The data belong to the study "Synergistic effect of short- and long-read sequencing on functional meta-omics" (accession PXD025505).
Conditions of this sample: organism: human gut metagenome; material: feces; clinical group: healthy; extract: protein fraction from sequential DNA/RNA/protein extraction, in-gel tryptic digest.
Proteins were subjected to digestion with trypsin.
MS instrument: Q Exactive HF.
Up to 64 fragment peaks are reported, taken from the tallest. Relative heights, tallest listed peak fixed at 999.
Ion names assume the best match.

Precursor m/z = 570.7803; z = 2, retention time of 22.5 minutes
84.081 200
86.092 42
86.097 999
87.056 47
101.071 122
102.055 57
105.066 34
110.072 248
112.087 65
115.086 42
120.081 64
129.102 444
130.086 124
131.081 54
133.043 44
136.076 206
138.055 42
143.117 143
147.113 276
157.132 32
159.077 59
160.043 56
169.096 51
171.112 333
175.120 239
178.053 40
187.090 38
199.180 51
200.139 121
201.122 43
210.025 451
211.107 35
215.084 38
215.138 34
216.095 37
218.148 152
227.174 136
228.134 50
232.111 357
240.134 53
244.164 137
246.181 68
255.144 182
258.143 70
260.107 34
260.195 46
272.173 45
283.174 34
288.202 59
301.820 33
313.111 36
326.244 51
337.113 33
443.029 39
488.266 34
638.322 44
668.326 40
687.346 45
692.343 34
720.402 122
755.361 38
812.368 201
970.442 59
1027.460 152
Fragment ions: 147.113: y1 +K, 218.148: y2 +A, 668.326: y6, 755.361: y7 +S, 812.368: y8 +G, 970.442: y10 +SA, 1027.460: y11 +G, 171.112: b2 +IG, 258.143: b3 +S, 129.102: y1-H2O, 130.086: y1-NH3, 200.139: y2-H2O, 201.122: y2-NH3, 240.134: b3-H2O, 143.117: a2, 216.095: internal-GSA, 84.081: immonium K-NH3, 86.097: immonium L/I, 136.076: immonium Y
Best candidate: IGSAGSYTADAK
Posterior probability: 0.99
PTMs: none | Chemical formula: C48H77N13O19 | Cleavages seen: 8 of 11 | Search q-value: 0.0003